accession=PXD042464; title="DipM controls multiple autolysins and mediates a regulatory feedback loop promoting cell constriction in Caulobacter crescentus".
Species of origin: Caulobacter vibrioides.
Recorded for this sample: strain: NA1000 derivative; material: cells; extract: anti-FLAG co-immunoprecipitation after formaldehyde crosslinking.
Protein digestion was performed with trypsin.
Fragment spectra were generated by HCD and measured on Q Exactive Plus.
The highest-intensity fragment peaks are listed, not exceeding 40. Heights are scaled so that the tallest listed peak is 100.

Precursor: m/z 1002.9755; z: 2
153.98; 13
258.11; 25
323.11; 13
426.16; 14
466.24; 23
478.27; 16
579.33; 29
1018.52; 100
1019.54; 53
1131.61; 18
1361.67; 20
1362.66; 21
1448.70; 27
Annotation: 466.24 [y4+], 579.33 [y5+], 1018.52 [y9+], 1131.61 [y10+], 1361.67 [y12+], 1448.70 [y13+], 258.11 [b3+], 426.16 [b5-H2O+], 1362.66 [y12+ M+1]
Potential peptides:
- AEGADLSDDLPDQVIAGYR, 90%
Cleavages seen: 7 of 18; Source protein: 2-dehydropantoate 2-reductase (CC_0261, Q9ABG6); Position in protein: 217-235; Species: Caulobacter vibrioides; Measured neutral mass: 2003.936 Da